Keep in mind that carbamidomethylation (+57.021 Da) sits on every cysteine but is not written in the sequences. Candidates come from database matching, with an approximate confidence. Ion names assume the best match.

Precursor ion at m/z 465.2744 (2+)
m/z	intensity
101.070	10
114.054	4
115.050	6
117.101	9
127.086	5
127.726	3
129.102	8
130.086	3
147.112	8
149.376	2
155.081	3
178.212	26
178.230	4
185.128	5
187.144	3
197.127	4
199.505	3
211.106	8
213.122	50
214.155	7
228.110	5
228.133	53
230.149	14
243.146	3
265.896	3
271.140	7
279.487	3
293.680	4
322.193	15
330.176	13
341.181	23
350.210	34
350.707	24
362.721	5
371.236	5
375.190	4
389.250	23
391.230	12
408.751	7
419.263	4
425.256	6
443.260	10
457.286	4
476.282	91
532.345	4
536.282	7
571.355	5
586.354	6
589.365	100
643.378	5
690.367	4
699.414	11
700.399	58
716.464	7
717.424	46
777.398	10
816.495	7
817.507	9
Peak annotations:
- y1 +K, 147.112
- y2 +K[GG], 389.250
- y3 +S, 476.282
- y4 +I, 589.365
- y5 +Q, 717.424
- y6 +V, 816.495
- y6++, 408.751
- b1 +[Acetyl]-A, 114.054
- b2 +V, 213.122
- b3 +Q, 341.181
- y1-H2O, 129.102
- y1-NH3, 130.086
- y4-H2O, 571.355
- y5-H2O, 699.414
- y5-NH3, 700.399
- y5-H2O++, 350.210
- a2, 185.128
- VQ internal, 228.133
- SK[GG] internal, 330.176
- ISK[GG] internal, 443.260
- imm Q, 101.070
Best match: [Acetyl]-AVQISK[GG]K
Confidence in the match: very strong, 99%
Modifications: acetylation on the N-terminus and a diglycine remnant of ubiquitin on K6 | Molecular formula: C40H72N12O13 | Theoretical neutral mass: 928.5342 Da | Precursor error: +0.1 ppm | Share of listed intensity explained: 69% | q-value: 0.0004 | Measured neutral mass: 928.534 Da

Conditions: The origin of the sample is Homo sapiens. Sample details: strain: HEK293T; material: cells; genotype: mysterin ATPase mutant (K2426A/K2775A) overexpression; extract: K-ε-GG ubiquitin remnant peptide enrichment. The digestion used trypsin. Acquisition details: instrument Orbitrap Fusion Lumos, fragmentation HCD.